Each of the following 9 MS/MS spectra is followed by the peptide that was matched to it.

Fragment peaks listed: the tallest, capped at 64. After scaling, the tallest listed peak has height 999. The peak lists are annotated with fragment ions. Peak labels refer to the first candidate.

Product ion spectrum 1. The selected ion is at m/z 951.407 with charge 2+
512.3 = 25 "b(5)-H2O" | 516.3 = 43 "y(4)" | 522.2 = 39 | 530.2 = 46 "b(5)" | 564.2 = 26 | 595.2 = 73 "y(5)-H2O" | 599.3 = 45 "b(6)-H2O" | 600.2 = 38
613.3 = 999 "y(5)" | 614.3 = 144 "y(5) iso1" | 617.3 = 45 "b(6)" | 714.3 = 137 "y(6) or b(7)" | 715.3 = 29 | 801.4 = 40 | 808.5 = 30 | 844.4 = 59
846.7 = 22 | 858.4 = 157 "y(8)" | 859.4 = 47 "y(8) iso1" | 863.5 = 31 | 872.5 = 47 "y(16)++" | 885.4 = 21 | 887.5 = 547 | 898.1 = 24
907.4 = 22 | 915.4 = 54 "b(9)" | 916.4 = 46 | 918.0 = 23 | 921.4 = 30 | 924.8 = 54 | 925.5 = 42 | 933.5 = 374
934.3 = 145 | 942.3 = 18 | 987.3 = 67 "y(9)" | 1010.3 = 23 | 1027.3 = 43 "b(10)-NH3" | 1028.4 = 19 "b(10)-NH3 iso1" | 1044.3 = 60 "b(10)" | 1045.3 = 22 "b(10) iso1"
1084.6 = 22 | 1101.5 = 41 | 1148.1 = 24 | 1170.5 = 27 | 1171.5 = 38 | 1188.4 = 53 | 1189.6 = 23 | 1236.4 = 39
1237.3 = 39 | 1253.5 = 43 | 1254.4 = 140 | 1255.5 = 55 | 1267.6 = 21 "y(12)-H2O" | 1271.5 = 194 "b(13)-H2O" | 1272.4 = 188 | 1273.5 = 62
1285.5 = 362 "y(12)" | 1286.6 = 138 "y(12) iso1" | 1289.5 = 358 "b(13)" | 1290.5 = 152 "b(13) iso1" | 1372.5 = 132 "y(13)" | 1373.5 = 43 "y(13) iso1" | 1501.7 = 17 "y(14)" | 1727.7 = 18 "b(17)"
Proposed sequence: ASQNESPSNEGSTPPEDR, confident
Intensity explained: 59%
Bond coverage: 9 of 17

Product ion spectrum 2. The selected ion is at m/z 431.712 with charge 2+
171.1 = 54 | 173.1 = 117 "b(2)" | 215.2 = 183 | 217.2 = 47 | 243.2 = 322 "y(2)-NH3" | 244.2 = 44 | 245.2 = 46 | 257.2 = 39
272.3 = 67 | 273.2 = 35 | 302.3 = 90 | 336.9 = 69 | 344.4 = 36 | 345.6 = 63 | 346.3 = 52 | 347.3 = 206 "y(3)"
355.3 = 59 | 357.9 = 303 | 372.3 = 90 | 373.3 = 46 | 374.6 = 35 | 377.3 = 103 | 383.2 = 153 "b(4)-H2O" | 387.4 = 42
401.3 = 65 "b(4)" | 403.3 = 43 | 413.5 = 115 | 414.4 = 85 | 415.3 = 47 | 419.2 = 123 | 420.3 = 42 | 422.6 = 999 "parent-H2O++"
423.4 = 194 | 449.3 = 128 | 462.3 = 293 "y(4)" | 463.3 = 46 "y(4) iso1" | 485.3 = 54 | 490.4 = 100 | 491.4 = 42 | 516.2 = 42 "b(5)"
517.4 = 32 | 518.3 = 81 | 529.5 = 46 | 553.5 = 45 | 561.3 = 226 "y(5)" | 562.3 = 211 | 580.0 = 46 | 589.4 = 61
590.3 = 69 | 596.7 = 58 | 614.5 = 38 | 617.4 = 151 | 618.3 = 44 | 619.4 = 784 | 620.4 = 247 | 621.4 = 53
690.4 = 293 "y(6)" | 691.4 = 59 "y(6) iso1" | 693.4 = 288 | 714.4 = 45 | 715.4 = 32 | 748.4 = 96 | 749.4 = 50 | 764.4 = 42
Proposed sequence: GDEVDSLK, confident
Intensity explained: 36%
Bond coverage: 4 of 7

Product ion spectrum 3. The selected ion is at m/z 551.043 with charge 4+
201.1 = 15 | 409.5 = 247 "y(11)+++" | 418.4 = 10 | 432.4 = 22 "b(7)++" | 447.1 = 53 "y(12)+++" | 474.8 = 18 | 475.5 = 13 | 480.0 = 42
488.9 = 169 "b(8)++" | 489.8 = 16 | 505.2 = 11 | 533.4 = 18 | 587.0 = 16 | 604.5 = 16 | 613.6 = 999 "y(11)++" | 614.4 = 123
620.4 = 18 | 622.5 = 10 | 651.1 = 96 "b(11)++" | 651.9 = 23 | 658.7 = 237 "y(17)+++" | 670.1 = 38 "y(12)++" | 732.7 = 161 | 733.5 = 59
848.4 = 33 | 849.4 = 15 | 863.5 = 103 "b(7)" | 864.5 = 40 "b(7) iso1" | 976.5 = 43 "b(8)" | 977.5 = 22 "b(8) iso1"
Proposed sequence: DLDKPFFLPVEHVMSITGR, probable
Intensity explained: 77%
Bond coverage: 4 of 18

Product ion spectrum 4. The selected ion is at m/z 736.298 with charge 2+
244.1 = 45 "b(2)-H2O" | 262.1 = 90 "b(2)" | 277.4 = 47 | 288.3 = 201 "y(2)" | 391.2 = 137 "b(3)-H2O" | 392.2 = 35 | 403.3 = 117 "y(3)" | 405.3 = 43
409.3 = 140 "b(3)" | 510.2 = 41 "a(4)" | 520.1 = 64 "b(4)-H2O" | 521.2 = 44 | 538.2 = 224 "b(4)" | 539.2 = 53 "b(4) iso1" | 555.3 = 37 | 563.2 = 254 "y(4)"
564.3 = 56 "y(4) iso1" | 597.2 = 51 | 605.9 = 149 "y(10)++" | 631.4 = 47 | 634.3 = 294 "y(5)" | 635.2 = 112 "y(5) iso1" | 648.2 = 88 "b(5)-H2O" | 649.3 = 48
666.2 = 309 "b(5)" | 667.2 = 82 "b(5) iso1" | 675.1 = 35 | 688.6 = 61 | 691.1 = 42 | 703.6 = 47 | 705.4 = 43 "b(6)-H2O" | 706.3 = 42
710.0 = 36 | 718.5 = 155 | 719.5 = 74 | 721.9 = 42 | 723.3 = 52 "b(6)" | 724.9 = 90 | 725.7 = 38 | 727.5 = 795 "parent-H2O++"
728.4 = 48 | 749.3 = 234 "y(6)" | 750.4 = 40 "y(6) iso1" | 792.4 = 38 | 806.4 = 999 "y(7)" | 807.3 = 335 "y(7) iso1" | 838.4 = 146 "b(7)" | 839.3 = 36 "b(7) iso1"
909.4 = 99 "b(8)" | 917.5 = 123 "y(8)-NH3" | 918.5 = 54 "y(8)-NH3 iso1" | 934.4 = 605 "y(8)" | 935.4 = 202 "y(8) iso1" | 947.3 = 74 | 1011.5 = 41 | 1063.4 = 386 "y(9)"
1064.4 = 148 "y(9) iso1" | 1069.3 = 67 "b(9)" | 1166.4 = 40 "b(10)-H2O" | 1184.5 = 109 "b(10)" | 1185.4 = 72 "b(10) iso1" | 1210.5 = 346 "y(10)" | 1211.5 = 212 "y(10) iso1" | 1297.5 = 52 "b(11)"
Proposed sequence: C[+57.0215]TFEQGDAC[+57.0215]DLR, confident
Intensity explained: 86%
Bond coverage: 10 of 11

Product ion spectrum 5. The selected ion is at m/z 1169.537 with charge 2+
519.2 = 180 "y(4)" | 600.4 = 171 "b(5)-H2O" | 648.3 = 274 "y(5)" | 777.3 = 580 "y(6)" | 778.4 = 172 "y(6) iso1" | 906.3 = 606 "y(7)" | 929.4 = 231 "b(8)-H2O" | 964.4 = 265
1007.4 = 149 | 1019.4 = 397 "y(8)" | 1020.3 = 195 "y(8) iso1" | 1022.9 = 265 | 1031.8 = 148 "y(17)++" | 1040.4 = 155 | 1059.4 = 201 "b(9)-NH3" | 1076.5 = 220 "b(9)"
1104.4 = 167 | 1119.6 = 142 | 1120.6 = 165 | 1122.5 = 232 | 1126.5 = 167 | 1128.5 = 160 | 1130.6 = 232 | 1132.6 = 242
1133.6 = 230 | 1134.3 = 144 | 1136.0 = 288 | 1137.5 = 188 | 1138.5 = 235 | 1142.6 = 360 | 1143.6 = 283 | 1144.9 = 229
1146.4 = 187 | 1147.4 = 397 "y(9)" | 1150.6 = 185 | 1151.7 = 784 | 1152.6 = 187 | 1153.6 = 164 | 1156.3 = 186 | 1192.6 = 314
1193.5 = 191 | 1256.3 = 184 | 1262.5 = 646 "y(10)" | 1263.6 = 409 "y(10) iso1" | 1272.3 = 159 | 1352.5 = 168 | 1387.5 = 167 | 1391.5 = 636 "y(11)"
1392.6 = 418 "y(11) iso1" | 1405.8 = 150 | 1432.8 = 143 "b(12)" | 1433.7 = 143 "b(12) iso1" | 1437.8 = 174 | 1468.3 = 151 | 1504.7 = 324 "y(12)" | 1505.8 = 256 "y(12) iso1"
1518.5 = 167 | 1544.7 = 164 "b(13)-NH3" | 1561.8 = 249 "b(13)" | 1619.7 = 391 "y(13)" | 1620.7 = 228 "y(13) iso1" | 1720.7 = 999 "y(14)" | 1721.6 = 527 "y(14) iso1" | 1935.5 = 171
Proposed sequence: FQQTITDLEDQLEEEEQSR, confident
Intensity explained: 54%
Bond coverage: 12 of 18

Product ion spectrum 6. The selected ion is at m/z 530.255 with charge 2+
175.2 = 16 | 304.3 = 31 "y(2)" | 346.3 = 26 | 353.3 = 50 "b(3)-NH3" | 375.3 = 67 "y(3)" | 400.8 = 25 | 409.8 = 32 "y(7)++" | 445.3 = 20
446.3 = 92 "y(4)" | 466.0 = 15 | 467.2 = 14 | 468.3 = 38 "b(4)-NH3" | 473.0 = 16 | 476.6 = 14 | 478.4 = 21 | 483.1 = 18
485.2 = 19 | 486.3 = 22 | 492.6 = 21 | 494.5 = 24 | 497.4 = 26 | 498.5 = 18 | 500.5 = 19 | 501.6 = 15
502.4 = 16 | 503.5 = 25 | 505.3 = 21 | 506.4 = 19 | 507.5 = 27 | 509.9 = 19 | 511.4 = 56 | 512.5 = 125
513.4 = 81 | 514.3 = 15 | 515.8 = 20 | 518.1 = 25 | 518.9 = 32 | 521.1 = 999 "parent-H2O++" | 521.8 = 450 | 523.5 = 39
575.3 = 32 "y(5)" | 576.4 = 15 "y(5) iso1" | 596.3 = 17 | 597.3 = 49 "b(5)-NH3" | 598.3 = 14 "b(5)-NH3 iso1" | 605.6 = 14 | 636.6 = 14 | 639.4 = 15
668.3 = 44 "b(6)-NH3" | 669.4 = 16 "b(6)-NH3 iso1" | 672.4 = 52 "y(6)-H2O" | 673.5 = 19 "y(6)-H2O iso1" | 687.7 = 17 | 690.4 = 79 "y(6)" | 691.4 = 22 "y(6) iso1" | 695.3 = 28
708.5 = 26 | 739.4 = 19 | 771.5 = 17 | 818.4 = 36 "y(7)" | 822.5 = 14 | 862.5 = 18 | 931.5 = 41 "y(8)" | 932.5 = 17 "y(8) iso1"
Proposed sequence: QLQDEAAER, confident
Intensity explained: 53%
Bond coverage: 7 of 8

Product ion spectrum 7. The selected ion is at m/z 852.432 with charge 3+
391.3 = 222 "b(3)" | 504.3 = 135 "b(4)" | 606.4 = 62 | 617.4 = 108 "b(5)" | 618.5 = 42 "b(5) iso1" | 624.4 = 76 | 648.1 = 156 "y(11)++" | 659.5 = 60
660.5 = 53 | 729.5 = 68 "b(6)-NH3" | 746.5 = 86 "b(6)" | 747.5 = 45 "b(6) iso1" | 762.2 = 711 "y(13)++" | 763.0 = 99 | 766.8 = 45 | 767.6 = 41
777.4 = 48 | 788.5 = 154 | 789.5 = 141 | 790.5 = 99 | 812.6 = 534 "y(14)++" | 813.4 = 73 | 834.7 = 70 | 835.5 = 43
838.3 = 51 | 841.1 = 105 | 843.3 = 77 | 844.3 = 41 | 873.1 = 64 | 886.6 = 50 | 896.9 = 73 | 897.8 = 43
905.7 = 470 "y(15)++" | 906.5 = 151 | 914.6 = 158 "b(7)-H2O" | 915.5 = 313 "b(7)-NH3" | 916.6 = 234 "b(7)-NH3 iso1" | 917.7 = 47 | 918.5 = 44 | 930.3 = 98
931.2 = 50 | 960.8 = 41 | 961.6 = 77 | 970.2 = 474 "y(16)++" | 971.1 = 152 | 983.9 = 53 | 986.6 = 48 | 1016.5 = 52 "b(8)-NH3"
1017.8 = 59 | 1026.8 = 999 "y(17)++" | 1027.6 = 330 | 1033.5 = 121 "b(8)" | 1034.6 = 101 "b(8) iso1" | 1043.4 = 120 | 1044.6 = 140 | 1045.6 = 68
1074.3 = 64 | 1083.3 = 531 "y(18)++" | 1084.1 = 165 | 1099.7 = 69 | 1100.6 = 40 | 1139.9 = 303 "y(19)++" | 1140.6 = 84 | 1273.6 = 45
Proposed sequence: NYLIIEWTPMPPIEHNGQQFK, confident
Intensity explained: 63%
Bond coverage: 8 of 20

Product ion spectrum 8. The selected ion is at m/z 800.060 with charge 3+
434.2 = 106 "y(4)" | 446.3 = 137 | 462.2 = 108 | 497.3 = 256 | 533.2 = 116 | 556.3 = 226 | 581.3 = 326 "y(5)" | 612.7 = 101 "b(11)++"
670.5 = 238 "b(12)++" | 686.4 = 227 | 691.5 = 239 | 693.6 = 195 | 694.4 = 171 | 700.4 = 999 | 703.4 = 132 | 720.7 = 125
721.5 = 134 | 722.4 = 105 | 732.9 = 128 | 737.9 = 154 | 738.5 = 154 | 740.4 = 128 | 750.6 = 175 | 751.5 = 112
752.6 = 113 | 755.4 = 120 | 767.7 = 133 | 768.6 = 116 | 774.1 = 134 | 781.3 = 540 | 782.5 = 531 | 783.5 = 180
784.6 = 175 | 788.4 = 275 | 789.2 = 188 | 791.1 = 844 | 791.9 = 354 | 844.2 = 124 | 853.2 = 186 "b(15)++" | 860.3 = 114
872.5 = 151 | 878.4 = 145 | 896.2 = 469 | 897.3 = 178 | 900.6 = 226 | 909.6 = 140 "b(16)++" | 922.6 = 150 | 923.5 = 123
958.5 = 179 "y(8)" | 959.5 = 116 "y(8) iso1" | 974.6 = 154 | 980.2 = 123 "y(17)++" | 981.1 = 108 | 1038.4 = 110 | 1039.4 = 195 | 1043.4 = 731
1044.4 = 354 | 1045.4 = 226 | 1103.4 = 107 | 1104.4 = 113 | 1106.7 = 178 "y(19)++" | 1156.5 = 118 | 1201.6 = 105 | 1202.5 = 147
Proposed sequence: VSPRPSTNQEQDTYTIFSTAR, probable
Intensity explained: 12%
Bond coverage: 8 of 20

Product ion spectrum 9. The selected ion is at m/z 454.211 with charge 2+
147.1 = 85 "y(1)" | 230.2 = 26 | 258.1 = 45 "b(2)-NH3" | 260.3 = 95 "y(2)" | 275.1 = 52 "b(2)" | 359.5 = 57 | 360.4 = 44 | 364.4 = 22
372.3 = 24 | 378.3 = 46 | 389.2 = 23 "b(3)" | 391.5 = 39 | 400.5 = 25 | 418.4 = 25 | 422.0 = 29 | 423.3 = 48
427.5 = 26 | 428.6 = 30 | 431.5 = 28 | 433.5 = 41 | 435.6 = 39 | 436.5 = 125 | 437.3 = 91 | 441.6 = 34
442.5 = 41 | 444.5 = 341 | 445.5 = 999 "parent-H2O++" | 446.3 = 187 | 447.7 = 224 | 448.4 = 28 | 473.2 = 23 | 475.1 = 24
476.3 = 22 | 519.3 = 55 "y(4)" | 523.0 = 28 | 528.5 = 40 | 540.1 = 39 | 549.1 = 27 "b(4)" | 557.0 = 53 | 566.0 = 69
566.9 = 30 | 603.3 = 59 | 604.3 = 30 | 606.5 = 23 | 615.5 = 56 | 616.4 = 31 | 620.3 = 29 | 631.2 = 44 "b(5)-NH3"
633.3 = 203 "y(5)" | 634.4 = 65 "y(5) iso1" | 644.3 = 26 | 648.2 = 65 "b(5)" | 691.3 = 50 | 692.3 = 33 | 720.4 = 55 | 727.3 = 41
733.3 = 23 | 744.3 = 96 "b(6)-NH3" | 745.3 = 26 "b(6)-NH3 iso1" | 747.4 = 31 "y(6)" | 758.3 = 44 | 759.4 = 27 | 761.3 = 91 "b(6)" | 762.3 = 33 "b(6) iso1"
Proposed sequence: C[+57.0215]NNC[+57.0215]VIK, confident
Intensity explained: 45%
Bond coverage: 6 of 6

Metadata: Sample source (organism): Magallana gigas. Proteolysis was carried out with trypsin. The fragment scans are low resolution (about ±0.5 m/z).